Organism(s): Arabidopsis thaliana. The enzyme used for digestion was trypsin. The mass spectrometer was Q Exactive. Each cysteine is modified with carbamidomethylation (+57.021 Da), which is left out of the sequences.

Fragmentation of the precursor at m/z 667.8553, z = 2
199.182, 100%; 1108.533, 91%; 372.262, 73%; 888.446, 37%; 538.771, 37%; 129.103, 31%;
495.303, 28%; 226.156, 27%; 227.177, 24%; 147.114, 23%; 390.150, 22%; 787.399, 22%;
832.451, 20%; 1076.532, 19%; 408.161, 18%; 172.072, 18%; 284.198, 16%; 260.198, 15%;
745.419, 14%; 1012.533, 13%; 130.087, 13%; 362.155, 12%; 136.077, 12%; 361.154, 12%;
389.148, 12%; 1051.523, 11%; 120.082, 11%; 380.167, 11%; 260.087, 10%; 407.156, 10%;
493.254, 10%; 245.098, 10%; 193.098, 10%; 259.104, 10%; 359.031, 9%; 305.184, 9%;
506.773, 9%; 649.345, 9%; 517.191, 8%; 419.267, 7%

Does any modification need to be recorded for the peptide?
None to report.

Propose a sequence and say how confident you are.
LIGYTGNEDPKK
Match probability: 99%
Other candidates: none found

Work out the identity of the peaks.
129.103: y1-H2O, 130.087: y1-NH3, 136.077: immonium Y, 147.114: y1, 172.072: GN internal, 199.182: a2, 226.156: PK internal, 227.177: b2, 284.198: b3, 372.262: y3, 787.399: y7, 888.446: y8, 1108.533: y10

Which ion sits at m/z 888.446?
m/z 888.446 corresponds to y8, i.e. the last 8 residues (TGNEDPKK), charge 1+.